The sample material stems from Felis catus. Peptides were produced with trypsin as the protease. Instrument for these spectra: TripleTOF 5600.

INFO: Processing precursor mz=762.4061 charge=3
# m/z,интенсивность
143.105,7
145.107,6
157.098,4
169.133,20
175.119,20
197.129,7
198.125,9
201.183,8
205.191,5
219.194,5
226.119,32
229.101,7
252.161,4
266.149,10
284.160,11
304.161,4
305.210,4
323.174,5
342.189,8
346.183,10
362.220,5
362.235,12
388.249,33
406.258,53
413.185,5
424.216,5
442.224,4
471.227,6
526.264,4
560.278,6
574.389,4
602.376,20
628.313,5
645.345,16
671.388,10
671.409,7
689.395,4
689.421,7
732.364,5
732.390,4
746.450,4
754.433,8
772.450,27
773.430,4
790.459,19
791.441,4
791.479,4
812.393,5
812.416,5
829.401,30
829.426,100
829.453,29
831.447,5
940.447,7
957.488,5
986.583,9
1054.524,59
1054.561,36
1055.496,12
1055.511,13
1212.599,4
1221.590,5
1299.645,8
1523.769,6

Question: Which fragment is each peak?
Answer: 175.119 [y1], 304.161 [y2], 645.345 [y5], 323.174 [y5^2], 732.364 [y6], 829.426 [y7], 957.488 [y8], 1054.524 [y9], 1212.599 [y11], 1299.645 [y12], 406.258 [b1], 602.376 [b3], 689.421 [b4], 790.459 [b5], 986.583 [b7], 628.313 [y5-17], 812.393 [y7-17], 940.447 [y8-17], 671.409 [b4-18], 772.450 [b5-18], 574.389 [a3], 169.133 [int(PV-28)], 197.129 [int(PV)], 198.125 [int(PQ-28)], 226.119 [int(PQ)], 229.101 [int(PM)], 266.149 [int(PVS-18)], 284.160 [int(PVS)], 413.185 [int(PSPM)], 424.216 [int(TPQP)], 471.227 [int(PMIE)], 305.210 [whole tag]

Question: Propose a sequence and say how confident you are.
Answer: {"[+304.2054]-TPVSTPVSGTPQPSPMIER": "high, 99%"}

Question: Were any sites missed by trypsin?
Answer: No missed sites.

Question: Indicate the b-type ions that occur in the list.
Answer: b1, b3, b4, b5 and b7.

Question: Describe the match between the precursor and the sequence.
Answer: Error -3.3 ppm vs. calculated m/z 762.4086.

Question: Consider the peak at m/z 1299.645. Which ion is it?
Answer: You are looking at y12 at m/z 1299.645, which corresponds to the last 12 residues (SGTPQPSPMIER), charge 1+.